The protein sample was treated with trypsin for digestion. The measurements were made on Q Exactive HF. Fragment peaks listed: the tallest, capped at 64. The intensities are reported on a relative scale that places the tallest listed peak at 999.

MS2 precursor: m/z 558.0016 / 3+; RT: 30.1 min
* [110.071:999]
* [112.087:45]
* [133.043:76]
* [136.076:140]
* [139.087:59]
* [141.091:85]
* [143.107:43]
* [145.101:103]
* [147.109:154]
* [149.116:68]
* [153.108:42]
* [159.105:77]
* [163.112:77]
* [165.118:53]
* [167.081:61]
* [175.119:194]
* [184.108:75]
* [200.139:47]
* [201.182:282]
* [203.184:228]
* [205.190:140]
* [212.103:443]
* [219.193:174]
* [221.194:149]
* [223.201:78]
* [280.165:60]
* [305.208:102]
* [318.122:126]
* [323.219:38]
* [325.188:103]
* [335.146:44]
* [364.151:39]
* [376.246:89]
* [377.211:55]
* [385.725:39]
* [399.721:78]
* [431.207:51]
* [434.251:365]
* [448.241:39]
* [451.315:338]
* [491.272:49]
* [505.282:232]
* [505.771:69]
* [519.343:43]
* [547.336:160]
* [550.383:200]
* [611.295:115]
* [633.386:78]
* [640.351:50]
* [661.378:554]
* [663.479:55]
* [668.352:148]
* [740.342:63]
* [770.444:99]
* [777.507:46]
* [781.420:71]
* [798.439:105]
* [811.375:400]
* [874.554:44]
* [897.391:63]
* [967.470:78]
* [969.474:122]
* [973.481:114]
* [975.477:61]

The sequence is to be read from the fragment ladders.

Neutral precursor mass: 1670.983 Da, from m/z 558.0016 at charge 3+.

y ladder from the C-terminus, baseline water + proton = 19.018:
y1 451.315: +432.297 = K(+304.21)
y2 550.383: +99.068 = V
y4 777.507: +227.124 = a mass that would fit A + R, or L/I + N, or Q + V
y5 874.554: +97.047 = P
Mass difference, last y ion to MH+: 797.44 = a gap that this step does not resolve

Starting from a proton (1.007), the b series reads from the N-terminus:
b1 434.251: +433.244 = E with the terminal +304.21
b2 547.336: +113.085 = L/I
b3 661.378: +114.042 = N
b4 798.439: +137.061 = H

These singly charged ions give only part of the sequence: (itraq8)-ELNHP<227.124>VK(itraq8). Each L may be isoleucine.

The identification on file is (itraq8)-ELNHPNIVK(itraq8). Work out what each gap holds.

NI accounts for the 227.124 gap (calc. 227.127).
Whole peptide: calculated 1670.993 Da, measured 1670.983.

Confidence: secure
Explained peaks:
immonium H 110.071
b3 661.378
b1 434.251
y1 451.315
y2 550.383
b2 547.336
b4 798.439
int(PNI) 325.188
cleaved tag 305.208
a4 770.444
a3 633.386
b4++ 399.721
y4 777.507
y5 874.554
a2 519.343